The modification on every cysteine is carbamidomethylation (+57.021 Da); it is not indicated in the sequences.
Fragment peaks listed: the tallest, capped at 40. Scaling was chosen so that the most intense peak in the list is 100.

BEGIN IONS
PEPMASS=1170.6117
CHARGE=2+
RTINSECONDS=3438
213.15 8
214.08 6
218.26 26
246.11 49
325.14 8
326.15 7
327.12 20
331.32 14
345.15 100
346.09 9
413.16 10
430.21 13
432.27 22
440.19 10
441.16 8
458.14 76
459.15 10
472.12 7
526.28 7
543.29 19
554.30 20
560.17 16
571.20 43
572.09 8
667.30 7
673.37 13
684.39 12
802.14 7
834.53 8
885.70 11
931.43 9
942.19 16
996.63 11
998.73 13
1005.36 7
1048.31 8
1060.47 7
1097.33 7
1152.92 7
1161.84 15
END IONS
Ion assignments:
* 218.26 = y2
* 331.32 = y3
* 432.27 = y4
* 560.17 = y5
* 673.37 = y6
* 931.43 = y8
* 1060.47 = y9
* 885.70 = y16 2+
* 942.19 = y17 2+
* 998.73 = y18 2+
* 1048.31 = y19 2+
* 246.11 = b2
* 345.15 = b3
* 458.14 = b4
* 571.20 = b5
* 684.39 = b6
* 834.53 = b15 2+
* 327.12 = b3-H2O
* 440.19 = b4-H2O
* 554.30 = b5-NH3
* 667.30 = b6-NH3
* 430.21 = a4
* 543.29 = a5 or y5-NH3
* 1161.84 = p-H2O 2+
* 459.15 = b4 iso1
* 572.09 = b5 iso1
Top hit: MNVLIISDSHGLEEELQTIAK
Match confidence: 0.99
Other contenders: none in contention
Modified residues: none | Monoisotopic mass: 2339.2043 Da | Precursor mass error: +2.0 ppm | Matched intensity: 84% | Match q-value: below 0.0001 | Taxon: Bacillus subtilis | Measured neutral mass: 2339.209 Da

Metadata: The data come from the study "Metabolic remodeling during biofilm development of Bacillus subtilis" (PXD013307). The sample analysed here came from Bacillus subtilis subsp. subtilis NCIB 3610 = ATCC 6051 = DSM 10. The sample: strain: NCIB 3610; material: pellicle biofilm cells; time: 32 h. Digestion was done with trypsin. Precursor fragmentation: HCD. Fragments were measured at unit resolution, so match them within 0.5 m/z.